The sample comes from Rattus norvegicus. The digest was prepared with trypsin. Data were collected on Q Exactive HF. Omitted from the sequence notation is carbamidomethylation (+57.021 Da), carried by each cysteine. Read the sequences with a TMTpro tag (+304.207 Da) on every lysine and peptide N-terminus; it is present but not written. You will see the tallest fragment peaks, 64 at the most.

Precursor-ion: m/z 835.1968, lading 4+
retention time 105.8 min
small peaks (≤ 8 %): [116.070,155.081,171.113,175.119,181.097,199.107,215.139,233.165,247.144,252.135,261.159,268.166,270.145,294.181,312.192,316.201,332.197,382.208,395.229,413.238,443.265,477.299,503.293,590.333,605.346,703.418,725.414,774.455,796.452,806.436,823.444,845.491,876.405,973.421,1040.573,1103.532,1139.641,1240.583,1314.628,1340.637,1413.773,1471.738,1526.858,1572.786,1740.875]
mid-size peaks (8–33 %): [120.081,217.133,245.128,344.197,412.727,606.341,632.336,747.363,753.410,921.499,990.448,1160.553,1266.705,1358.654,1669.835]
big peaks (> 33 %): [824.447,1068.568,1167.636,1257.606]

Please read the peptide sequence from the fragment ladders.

Precursor neutral mass is 3336.758 Da (m/z 835.1968, charge state 4+).

y series read C-terminus first; origin at water plus a proton (19.018):
y1 175.119: +156.101 = R
y(n) 503.293: +328.174 = residues left unassigned
y(n) 632.336: +129.043 = E
y(n) 747.363: +115.027 = D
y(n) 876.405: +129.042 = E
y(n) 990.448: +114.043 = N
y(n) 1103.532: +113.084 = L/I
y(n) 1160.553: +57.021 = G
y(n) 1257.606: +97.053 = P
y(n) 1358.654: +101.048 = T
y(n) 1471.738: +113.084 = L/I
y(n) 1572.786: +101.048 = T
y(n) 1669.835: +97.049 = P
y(n) 1740.875: +71.040 = A
How far from the last y ion to MH+? 1596.89 = residues left unassigned

b ladder (N-terminus first), start = proton (1.007):
b2 477.299: +476.292 = a gap that fits A + T, after taking off the terminal +304.21 (order open)
b3 606.341: +129.042 = E
b4 753.410: +147.069 = F
b5 824.447: +71.037 = A
b6 921.499: +97.052 = P
b7 1068.568: +147.069 = F
b8 1167.636: +99.068 = V
b9 1266.705: +99.069 = V
b10 1413.773: +147.068 = F
b11 1526.858: +113.085 = L/I

The complement of y 1740.875 lies 71.04 from b 1526.858: A

So far the sequence reads <gap 476.292>EFAPFVVFLAAPTLTPGLNEDE<gap 328.174>R, with masses in place of the unread parts. Each L may be isoleucine.

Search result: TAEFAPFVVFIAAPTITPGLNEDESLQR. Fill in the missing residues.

476.292: [+304.2071]-TA, 476.292 by calculation
328.174: SLQ, 328.175 by calculation
Whole peptide: calculated 3336.757 Da, measured 3336.758.

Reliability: high
Interpreted peaks: {"immonium F": 120.081, "int PG": 155.081, "int GL": 171.113, "y1+": 175.119, "int PT-H2O": 181.097, "int PT": 199.107, "int TI": 215.139, "int PF-CO": 217.133, "int FI-CO": 233.165, "int PF": 245.128, "int FV": 247.144, "int APT-H2O": 252.135, "int FI": 261.159, "int PGL": 268.166, "int APT": 270.145, "int PTI-H2O": 294.181, "int PTI": 312.192, "int FIA": 332.197, "int PFV": 344.197, "int PGLN": 382.208, "int PTIT": 413.238, "int PFVV": 443.265, "b2+": 477.299, "y4+": 503.293, "int PFVVF": 590.333, "b3+": 606.341, "y5+": 632.336, "int PFVVFI": 703.418, "a4+": 725.414, "y6+": 747.363, "b4+": 753.410, "a5+": 796.452, "b5-H2O+": 806.436, "b5+": 824.447, "y7+": 876.405, "b6+": 921.499, "y8-NH3+": 973.421, "y8+": 990.448, "a7+": 1040.573, "b7+": 1068.568, "y9+": 1103.532, "a8+": 1139.641, "y10+": 1160.553, "b8+": 1167.636, "y11-NH3+": 1240.583, "y11+": 1257.606, "b9+": 1266.705, "y12-H2O+": 1340.637, "y12+": 1358.654, "b10+": 1413.773, "y13+": 1471.738, "b11+": 1526.858, "y14+": 1572.786, "y15+": 1669.835, "y16+": 1740.875}